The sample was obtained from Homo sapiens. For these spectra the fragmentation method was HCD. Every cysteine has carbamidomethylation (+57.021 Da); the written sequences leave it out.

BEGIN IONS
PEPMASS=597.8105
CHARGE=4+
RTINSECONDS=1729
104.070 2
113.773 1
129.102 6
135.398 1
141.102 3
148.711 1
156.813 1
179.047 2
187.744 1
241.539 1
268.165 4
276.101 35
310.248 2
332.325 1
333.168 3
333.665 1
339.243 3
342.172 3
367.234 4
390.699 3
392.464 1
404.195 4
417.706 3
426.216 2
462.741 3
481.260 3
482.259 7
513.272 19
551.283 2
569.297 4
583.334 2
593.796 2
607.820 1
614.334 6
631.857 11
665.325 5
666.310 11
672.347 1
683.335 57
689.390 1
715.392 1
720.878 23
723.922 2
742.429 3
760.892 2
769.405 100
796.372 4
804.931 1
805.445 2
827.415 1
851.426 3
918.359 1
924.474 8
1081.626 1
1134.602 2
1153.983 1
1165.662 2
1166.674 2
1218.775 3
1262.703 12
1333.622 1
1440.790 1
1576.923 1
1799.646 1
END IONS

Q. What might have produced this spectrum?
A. PGLVDSNPAPPESQEKKPLKPC
Estimated probability: 0.99

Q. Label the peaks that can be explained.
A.
- y1, 179.047
- b3, 268.165
- y2, 276.101
- b4, 367.234
- y3, 404.195
- b5, 482.259
- y13(3+), 513.272
- b6-H2O, 551.283
- b6, 569.297
- y5, 614.334
- b7-H2O, 665.325
- b7-NH3, 666.310
- y11(2+), 672.347
- b7, 683.335
- y12(2+), 720.878
- y6, 742.429
- y13-NH3(2+), 760.892
- y13(2+), 769.405
- y14(2+), 804.931
- b9, 851.426

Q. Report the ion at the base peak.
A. m/z 769.405: y13(2+), the last 13 residues (PPESQEKKPLKPC), charge 2+.

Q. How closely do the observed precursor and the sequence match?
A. The calculated m/z is 597.8112, so the error is -1.1 ppm.